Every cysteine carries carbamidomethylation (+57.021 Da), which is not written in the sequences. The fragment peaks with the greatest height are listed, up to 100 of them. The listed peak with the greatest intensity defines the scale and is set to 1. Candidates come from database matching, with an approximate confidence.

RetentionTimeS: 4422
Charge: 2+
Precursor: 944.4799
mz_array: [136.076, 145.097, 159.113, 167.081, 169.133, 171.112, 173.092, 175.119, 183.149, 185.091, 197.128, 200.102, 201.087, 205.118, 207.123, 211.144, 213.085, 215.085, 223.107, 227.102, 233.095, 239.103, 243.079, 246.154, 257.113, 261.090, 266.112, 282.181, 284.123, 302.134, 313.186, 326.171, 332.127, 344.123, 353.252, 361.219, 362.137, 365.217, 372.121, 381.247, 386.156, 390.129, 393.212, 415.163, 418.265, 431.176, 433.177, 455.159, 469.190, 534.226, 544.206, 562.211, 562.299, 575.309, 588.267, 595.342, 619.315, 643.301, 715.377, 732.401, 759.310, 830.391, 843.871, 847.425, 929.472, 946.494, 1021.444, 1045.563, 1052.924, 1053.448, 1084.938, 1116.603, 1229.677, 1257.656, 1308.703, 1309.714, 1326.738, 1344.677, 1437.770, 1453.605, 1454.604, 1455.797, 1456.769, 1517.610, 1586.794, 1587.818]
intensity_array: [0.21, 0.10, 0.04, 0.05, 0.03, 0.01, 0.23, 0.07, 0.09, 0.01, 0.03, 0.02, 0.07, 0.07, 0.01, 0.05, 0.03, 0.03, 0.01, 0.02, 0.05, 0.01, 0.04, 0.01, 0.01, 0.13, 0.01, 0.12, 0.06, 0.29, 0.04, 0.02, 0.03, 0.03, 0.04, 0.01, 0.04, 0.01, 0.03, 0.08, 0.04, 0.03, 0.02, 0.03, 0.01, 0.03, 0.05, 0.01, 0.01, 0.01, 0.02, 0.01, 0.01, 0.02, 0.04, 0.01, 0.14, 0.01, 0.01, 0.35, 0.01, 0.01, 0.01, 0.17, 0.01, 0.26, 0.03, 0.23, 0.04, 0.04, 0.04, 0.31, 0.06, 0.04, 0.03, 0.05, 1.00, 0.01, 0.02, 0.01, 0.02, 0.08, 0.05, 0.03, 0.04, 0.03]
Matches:
  TAEMEPIGVIDIGSNSVR, very likely, 90%
  TAEMEPIGIVDIGSNSVR, long shot, 10%
The order of two neighbouring residues is in doubt.
Mods: none | Calculated mass: 1886.9408 Da | Explained intensity: 62% | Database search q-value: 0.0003 | Measured neutral mass: 1886.945 Da
Annotated peaks under the best match: a_2 = 145.10; internal IG = 171.11; b_2 = 173.09; y_1 = 175.12; internal PI-CO = 183.15; internal AE = 201.09; internal PI = 211.14; internal EP = 227.10; internal EM-CO = 233.10; internal EM-H2O = 243.08; internal EM = 261.09; b_3-H2O = 284.12; b_3 = 302.13; internal AEM = 332.13; y_3 = 361.22; b_4-H2O = 415.16; b_4 = 433.18; a_5 = 534.23; b_5-H2O = 544.21; b_5 = 562.21; y_5 = 562.30; internal PIGVID = 595.34; y_6 = 619.32; y_7-NH3 = 715.38; y_7 = 732.40; y_8-NH3 = 830.39; y_8 = 847.43; y_11 = 1116.60; y_12 = 1229.68; y_13-NH3 = 1309.71; y_13 = 1326.74; y_14-H2O = 1437.77

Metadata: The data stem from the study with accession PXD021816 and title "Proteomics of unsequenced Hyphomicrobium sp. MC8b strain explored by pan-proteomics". The sample is from Hyphomicrobium sp. MC8b. Experimental condition: strain: MC8b; material: cells; medium: mineral minimal medium; time: exponential phase; genome: PRJEB40967. Digestion protease: trypsin. For these measurements the instrument was Q Exactive HF.